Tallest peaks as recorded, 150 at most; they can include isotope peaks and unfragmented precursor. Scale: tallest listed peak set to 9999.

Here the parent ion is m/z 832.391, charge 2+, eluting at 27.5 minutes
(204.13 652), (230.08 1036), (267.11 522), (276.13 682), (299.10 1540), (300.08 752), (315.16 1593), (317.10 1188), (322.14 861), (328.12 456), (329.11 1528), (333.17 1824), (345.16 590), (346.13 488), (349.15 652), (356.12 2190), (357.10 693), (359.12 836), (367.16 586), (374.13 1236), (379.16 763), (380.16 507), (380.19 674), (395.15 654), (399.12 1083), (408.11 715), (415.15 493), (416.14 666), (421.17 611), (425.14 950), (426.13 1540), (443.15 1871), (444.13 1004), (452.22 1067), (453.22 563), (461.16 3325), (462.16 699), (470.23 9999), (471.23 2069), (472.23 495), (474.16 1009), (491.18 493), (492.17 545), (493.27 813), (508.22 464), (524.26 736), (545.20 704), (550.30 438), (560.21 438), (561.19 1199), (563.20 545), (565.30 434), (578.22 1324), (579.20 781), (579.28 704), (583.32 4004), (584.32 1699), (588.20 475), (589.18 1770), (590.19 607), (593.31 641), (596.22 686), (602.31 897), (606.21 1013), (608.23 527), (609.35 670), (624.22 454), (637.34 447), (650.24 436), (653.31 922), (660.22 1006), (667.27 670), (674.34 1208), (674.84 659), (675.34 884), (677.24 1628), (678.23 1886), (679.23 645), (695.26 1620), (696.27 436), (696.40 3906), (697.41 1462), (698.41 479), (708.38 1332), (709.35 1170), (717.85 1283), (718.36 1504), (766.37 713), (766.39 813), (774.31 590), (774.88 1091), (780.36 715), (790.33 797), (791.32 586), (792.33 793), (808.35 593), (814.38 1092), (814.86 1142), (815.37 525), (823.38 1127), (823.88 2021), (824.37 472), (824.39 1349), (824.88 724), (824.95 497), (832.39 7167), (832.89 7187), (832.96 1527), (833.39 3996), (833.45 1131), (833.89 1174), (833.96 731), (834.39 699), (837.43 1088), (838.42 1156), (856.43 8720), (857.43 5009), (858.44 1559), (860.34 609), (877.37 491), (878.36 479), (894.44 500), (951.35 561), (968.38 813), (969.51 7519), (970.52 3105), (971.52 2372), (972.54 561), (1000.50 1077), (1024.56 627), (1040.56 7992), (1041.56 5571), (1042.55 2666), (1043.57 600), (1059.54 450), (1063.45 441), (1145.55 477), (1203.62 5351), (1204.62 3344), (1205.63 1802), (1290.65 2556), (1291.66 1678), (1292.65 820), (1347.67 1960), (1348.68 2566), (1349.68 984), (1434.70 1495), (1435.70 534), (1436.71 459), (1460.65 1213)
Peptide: DNSGSYALC[+57.0215]LLHEGK, 99%
Mods: carbamidomethylation on C9; Formula: C70H110N20O25S; Calculated mass: 1662.7672 Da; Intensity explained: 76%; Bond coverage: 13 of 14; Protein: Tyrosine-protein kinase SYK (Syk, P48025); Order not shown by the fragments: G14-K15
Matched peaks: y2 = 204.13, b2 = 230.08, internal HE = 267.11, b3-H2O = 299.10, b3-NH3 = 300.08, y3-H2O = 315.16, b3 = 317.10, internal SYA = 322.14, y3 = 333.17, a4 = 346.13, b4-H2O = 356.12, b4-NH3 = 357.10, b4 = 374.13, internal LHE = 380.19, internal SGSY = 395.15, b5-H2O = 443.15, b5-NH3 = 444.13, y4-H2O = 452.22, b5 = 461.16, b5 isotope = 462.16, y4 = 470.23, y4 isotope = 471.23, internal C[+57.0215]LLH = 524.26, y5-H2O = 565.30, y5 = 583.32, y5 isotope = 584.32, y10-H2O++ = 593.31, y10++ = 602.31, b6-H2O = 606.21, b6 = 624.22, a7 = 667.27, y12++ = 674.34, y12++ isotope = 674.84, y12++ 2nd isotope = 675.34, b7-H2O = 677.24, b7-NH3 = 678.23, b7-NH3 isotope = 679.23, b7 = 695.26, b7 isotope = 696.27, y6 = 696.40, y6 isotope = 697.41, y6 2nd isotope = 698.41, y13-NH3++ = 709.35, y13++ = 717.85, y13++ isotope = 718.36, y14-NH3++ = 766.37, y14++ = 774.88, a8 = 780.36, b8-H2O = 790.33, b8-NH3 = 791.32, b8 = 808.35, precursor-H2O++ = 823.38, precursor-NH3++ = 823.88, precursor-NH3++ isotope = 824.39, precursor-NH3++ 2nd isotope = 824.88, precursor++ = 832.39, precursor++ isotope = 832.89, precursor++ 2nd isotope = 833.39, precursor++ 3rd isotope = 833.89, y7-H2O = 838.42, y7 = 856.43, y7 isotope = 857.43, y7 2nd isotope = 858.44, b9-NH3 = 951.35, b9 = 968.38, y8 = 969.51, y8 isotope = 970.52, y8 2nd isotope = 971.52, y9 = 1040.56, y9 isotope = 1041.56, b10-H2O = 1063.45, y10 = 1203.62, y10 isotope = 1204.62, y10 2nd isotope = 1205.63, y11 = 1290.65, y11 isotope = 1291.66, y11 2nd isotope = 1292.65, y12 = 1347.67, y12 isotope = 1348.68, y12 2nd isotope = 1349.68, y13 = 1434.70, y13 isotope = 1435.70, y13 2nd isotope = 1436.71, b13 = 1460.65

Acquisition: The sample was taken from Mus musculus. The protein sample was treated with trypsin for digestion. Acquisition was done on timsTOF Pro 2.